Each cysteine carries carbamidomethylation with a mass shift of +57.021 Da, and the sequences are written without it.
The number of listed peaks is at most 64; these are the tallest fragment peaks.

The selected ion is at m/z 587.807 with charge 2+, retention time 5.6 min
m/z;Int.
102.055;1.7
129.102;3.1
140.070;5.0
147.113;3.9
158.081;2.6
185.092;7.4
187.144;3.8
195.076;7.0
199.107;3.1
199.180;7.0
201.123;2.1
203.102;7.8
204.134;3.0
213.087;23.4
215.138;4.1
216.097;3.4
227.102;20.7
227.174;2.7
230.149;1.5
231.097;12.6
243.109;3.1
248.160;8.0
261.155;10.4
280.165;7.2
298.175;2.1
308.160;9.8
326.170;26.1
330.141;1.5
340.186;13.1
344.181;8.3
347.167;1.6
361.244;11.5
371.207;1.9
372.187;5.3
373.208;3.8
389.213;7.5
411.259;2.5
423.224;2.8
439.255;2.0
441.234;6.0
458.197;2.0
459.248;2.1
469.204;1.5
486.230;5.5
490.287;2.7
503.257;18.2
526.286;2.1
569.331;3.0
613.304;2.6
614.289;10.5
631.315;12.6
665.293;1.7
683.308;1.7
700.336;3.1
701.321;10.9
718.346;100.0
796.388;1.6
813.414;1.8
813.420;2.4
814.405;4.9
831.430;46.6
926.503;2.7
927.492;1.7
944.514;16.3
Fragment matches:
m/z 147.113: y1
m/z 248.160: y2
m/z 361.244: y3
m/z 944.514: y8
m/z 231.097: b2
m/z 129.102: y1-H2O
m/z 230.149: y2-H2O
m/z 926.503: y8-H2O
m/z 927.492: y8-NH3
m/z 213.087: b2-H2O
m/z 203.102: a2
m/z 102.055: immonium E
First choice: TERSPENLTK
How sure: very strong
Alternatives: -
Monoisotopic mass: 1173.5990 Da
Matched intensity: 18%
Cleavages seen: 4 of 9
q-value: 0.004
Measured neutral mass: 1173.599 Da
Order not fixed by the main ion series: T1-E2, R3-N7

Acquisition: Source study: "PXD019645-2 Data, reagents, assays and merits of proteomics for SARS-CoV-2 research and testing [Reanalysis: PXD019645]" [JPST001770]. Peptides were generated by digestion with trypsin. Spectra were acquired on Orbitrap Fusion Lumos.